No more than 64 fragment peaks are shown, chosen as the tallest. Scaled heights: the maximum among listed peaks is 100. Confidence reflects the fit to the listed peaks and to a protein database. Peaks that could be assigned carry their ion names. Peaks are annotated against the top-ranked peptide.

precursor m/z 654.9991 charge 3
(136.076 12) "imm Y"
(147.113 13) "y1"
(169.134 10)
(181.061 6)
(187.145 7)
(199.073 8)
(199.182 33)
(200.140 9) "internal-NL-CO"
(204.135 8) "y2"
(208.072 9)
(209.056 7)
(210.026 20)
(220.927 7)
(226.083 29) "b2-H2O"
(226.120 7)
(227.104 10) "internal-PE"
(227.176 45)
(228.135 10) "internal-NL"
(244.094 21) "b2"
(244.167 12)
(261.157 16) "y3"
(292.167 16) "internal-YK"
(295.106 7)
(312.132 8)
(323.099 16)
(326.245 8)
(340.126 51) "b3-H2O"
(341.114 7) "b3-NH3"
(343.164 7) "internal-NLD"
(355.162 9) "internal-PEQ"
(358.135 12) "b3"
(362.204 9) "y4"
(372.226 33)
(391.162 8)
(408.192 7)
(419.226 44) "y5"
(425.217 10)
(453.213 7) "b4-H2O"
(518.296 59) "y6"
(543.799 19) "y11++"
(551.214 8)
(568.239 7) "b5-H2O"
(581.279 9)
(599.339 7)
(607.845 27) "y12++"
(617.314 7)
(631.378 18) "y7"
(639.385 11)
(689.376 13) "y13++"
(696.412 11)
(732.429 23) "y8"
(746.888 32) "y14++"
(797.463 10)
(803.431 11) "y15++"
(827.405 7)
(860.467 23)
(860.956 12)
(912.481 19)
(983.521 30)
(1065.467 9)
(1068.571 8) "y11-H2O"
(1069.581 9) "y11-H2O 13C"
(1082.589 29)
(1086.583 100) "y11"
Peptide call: ENNLDYKPEQTIVGTGGK
Match probability: 99%
Competing matches: none close
Formula: C84H135N23O31
Matched intensity: 57%
Bond coverage: 14 of 17
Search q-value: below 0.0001
Neutral mass: 1961.975 Da
Stretches of unproven order: E1-N2, P8-Q10

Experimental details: Proteins were subjected to digestion with trypsin. Data acquired on Q Exactive.